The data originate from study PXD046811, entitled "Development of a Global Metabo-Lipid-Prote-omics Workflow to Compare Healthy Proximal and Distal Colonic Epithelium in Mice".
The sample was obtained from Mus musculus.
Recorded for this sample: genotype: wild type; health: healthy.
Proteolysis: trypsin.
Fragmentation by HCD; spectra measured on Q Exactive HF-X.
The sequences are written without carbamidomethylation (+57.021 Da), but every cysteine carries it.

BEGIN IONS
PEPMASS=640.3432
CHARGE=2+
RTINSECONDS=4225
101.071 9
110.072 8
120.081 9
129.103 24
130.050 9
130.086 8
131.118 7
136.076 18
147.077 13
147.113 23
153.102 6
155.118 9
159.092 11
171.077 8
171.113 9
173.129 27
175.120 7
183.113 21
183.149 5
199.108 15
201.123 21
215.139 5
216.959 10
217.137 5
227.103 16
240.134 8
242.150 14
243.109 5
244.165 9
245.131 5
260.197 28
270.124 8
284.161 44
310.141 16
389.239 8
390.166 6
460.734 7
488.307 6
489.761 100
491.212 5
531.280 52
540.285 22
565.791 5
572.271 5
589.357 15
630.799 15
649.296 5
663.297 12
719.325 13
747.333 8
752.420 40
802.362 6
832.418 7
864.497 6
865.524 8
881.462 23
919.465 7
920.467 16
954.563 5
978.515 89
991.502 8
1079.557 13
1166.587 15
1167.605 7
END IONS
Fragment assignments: y1-H2O at 129.103; y1-NH3 at 130.086; imm Y at 136.076; y1 at 147.113; internal TP-CO at 171.113; a2 at 173.129; b2-H2O at 183.113; internal TP at 199.108; b2 at 201.123; internal PE at 227.103; y2 at 260.197; b3-H2O at 284.161; y3 at 389.239; internal PEY at 390.166; y4 at 488.307; y8^2 at 489.761; internal TPEY at 491.212; y9-H2O^2 at 531.280; y9^2 at 540.285; y5 at 589.357; internal PEYTVE at 719.325; y6 at 752.420; y7 at 881.462; y8 at 978.515; y9 at 1079.557; y10 at 1166.587
Hits:
#1 LSTPEYTVELK | 99%
Mods: none
Chemical formula: C58H94N12O20
Calculated monoisotopic mass: 1278.6707 Da
Precursor mass error: +0.9 ppm
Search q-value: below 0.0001
Protein: Rho GTPase-activating protein 27 (Arhgap27, A2AB59)
Observed mass: 1278.672 Da
Order not shown by the fragments: none